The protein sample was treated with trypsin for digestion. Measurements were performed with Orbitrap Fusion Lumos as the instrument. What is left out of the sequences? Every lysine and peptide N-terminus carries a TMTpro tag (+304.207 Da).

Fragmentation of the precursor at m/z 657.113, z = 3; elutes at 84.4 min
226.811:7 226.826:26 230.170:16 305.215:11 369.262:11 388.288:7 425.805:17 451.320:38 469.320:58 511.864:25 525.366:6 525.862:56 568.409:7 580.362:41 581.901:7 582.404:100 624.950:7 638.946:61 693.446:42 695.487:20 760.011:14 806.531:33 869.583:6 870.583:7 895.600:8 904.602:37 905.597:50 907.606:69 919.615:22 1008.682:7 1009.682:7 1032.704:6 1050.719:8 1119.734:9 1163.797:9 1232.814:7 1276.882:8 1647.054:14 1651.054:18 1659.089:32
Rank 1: KLSILLLEK
Certainty: 99%
Elemental formula: C74[13C]21H168N14[15N]6O22
Monoisotopic mass: 1968.3169 Da
Explained intensity: 61%
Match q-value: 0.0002
Neutral mass: 1968.317 Da
Fragment annotation: {"y1+": 451.320, "y2+": 580.362, "y3+": 693.446, "y4+": 806.531, "y5+": 919.615, "y6+": 1032.704, "y7+": 1119.734, "y8+": 1232.814, "b1++": 369.262, "b2++": 425.805, "b3++": 469.320, "b4+": 1050.719, "b4++": 525.862, "b5+": 1163.797, "b5++": 582.404, "b6+": 1276.882, "b6++": 638.946, "b7++": 695.487, "b8++": 760.011, "intact tag": 305.215}